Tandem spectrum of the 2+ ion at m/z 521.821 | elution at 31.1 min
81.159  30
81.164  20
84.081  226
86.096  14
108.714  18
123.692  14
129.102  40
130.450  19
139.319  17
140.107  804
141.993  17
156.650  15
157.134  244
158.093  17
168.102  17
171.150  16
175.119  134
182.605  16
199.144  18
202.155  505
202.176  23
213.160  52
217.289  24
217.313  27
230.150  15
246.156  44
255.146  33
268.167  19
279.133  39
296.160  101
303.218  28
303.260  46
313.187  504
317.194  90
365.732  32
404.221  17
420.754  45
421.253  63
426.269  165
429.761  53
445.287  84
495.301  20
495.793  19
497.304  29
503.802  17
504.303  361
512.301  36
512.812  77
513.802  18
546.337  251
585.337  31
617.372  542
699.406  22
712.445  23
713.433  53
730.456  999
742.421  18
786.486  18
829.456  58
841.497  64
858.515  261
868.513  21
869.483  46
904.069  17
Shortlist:
#1 K[+56.0262]QLATKAAR (fairly high, 90%)
Formula: C45H83N15O13
Share of listed intensity explained: 67%
Cleavages seen: 8 of 8
Order taken from the database: none
Assigned peaks:
84.081  Imm-K-17
86.096  Imm-L/I
157.134  a1
158.093  y1-17
175.119  y1
202.155  internal TK-28
230.150  internal TK
246.156  y2
296.160  b2-17
313.187  b2
317.194  y3
365.732  y7^2
420.754  y8-18^2
426.269  b3
429.761  y8^2
445.287  y4
497.304  b4
512.812  precursor-18^2
546.337  y5
617.372  y6
712.445  y7-18
713.433  y7-17
730.456  y7
858.515  y8

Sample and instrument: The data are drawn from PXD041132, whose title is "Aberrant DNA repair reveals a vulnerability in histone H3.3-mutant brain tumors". Species of origin: Homo sapiens. Digestion: trypsin. Instrument used: Q Exactive HF. Fragmentation used: HCD.